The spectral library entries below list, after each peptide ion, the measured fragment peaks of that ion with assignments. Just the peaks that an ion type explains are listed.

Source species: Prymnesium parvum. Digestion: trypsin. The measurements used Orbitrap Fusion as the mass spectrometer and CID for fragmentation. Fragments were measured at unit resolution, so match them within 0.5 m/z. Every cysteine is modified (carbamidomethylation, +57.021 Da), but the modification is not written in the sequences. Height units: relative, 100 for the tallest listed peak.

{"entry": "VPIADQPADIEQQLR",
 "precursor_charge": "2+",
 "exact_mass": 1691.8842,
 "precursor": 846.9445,
 "mass": [288.19, 310.26, 381.18, 496.31, 544.38, 596.28, 607.34, 624.40, 625.35, 673.40, 674.42, 786.47, 787.64, 792.33, 797.42, 837.94, 879.46, 901.40, 907.50, 1020.56, 1069.62, 1179.66, 1180.55, 1181.60, 1197.68, 1198.59, 1312.62, 1383.80],
 "abundance": [7.2, 4.3, 7.9, 17.7, 3.6, 4.5, 3.6, 36.5, 4.5, 11.5, 4.3, 19.9, 6.7, 6.4, 11.0, 16.7, 10.6, 8.6, 9.5, 5.3, 100.0, 3.7, 10.2, 4.4, 14.8, 8.4, 9.3, 19.6],
 "ann": ["y2", "b3", "b4", "b5", "y4", "a6", "b6-NH3", "b6", "b6 M+1", "y5", "y5 M+1", "y6", "y6 M+1", "b8", "y14++", "precursor-H2O++", "a9", "y7", "b9", "b10", "y9", "y10-H2O", "y10-NH3", "y10-NH3 M+1", "y10", "y10 M+1", "y11", "y12"]}
Chance of being right: 99%